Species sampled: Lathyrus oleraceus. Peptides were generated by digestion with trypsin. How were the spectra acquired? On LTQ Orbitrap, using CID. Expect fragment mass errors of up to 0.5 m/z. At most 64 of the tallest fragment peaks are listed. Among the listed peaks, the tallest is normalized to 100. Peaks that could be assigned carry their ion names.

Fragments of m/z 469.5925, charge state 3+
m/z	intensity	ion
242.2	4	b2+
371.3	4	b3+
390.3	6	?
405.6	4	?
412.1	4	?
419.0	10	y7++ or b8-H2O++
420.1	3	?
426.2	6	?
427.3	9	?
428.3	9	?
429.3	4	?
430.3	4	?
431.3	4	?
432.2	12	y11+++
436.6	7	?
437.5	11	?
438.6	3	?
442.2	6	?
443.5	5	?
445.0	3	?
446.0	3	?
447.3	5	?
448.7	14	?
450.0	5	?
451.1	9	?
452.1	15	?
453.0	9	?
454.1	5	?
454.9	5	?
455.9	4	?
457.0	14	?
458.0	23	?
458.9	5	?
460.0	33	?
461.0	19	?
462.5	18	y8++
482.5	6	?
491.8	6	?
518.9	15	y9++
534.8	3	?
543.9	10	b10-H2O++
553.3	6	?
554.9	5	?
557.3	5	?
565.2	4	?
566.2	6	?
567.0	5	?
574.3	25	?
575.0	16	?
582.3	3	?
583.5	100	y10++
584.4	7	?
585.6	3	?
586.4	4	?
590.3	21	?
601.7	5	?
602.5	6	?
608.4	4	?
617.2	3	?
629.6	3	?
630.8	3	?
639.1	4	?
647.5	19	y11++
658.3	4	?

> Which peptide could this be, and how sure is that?
IKELSGPEYSRK (99%)

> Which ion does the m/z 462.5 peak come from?
Identity of m/z 462.5: y8++ - the last 8 residues (SGPEYSRK), charge 2+.